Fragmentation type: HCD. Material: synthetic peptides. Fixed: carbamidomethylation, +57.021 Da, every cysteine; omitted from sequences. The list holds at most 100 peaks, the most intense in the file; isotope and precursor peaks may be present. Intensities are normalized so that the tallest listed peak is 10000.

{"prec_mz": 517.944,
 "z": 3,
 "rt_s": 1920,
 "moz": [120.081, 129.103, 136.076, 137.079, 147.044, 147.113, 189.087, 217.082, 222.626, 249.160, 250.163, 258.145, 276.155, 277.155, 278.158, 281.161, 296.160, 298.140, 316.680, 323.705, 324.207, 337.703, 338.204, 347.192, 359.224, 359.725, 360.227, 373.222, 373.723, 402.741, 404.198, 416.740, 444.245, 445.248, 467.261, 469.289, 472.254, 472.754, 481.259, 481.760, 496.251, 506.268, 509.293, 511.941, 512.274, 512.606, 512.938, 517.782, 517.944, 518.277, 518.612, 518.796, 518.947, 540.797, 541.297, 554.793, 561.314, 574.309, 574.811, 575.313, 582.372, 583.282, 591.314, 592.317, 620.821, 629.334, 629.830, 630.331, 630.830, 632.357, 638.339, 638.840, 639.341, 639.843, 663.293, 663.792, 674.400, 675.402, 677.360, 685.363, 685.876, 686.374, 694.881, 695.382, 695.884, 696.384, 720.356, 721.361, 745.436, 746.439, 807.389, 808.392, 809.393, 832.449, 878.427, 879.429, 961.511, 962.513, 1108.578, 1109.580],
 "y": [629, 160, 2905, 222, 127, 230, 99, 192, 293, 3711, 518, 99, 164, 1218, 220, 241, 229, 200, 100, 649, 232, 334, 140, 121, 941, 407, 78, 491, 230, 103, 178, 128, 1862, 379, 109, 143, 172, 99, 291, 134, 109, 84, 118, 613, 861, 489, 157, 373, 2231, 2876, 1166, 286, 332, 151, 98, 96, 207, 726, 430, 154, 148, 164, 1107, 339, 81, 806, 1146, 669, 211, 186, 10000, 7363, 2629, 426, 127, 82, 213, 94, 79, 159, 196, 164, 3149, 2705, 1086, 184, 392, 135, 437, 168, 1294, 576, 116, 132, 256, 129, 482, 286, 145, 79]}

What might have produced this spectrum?
YLQRLASEFPAEK [99%]

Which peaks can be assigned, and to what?
638.34 = y11 2+; 638.84 = y11 2+ isotope; 249.16 = a2; 694.88 = y12 2+; 136.08 = Y immonium; 518.28 = precursor 3+ isotope; 695.38 = y12 2+ isotope; 639.34 = y11 2+ 2nd isotope; 517.94 = precursor 3+; 444.25 = y4; 807.39 = y7; 277.16 = b2; 518.61 = precursor 3+ 2nd isotope; 629.83 = b11-H2O 2+; 591.31 = y5; 695.88 = y12 2+ 2nd isotope; 512.27 = precursor-NH3 3+; 629.33 = y11-H2O 2+; 574.31 = y10 2+; 630.33 = b11-H2O 2+ isotope; 120.08 = F immonium; 511.94 = precursor-H2O 3+; 808.39 = y7 isotope; 250.16 = a2 isotope; 373.22 = b6 2+; 512.61 = precursor-NH3 3+ isotope; 961.51 = b8; 745.44 = b6; 574.81 = y10 2+ isotope; 639.84 = y11 2+ 3rd isotope; 720.36 = y6; 445.25 = y4 isotope; 592.32 = y5 isotope; 337.70 = b5 2+; 518.95 = precursor 3+ 3rd isotope; 222.63 = y4 2+; 481.26 = b8 2+; 962.51 = b8 isotope; 878.43 = y8; 281.16 = b4 2+; 147.11 = y1; 373.72 = b6 2+ isotope; 296.16 = y5 2+; 137.08 = Y immonium isotope; 278.16 = b2 isotope; 674.40 = b5; 630.83 = b11-H2O 2+ 2nd isotope; 561.31 = b4; 298.14 = internal PAE; 685.88 = y12-H2O 2+; 217.08 = internal SE; 696.38 = y12 2+ 3rd isotope; 404.20 = y7 2+; 472.25 = b8-H2O 2+; 746.44 = b6 isotope; 276.16 = y2; 686.37 = y12-H2O 2+ isotope; 129.10 = y1-H2O; 512.94 = precursor-NH3 3+ 2nd isotope; 575.31 = y10 2+ 2nd isotope; 1108.58 = b9; 469.29 = internal QRLA; 338.20 = b5 2+ isotope; 721.36 = y6 isotope; 481.76 = b8 2+ isotope; 879.43 = y8 isotope; 416.74 = b7 2+; 347.19 = y3; 809.39 = y7 2nd isotope; 258.15 = y2-H2O; 189.09 = internal SE-CO; 472.75 = b8-H2O 2+ isotope; 554.79 = b9 2+; 675.40 = b5 isotope; 1109.58 = b9 isotope

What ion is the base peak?
It is y11 2+ at m/z 638.339: the last 11 residues (QRLASEFPAEK), charge 2+.

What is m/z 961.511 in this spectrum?
The signal at m/z 961.511 is annotated b8: the first 8 residues (YLQRLASE), charge 1+.

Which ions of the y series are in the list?
y1, y2, y3, y4, y5, y6, y7, y8, y10, y11 and y12.

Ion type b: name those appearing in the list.
b2, b4, b5, b6, b7, b8 and b9.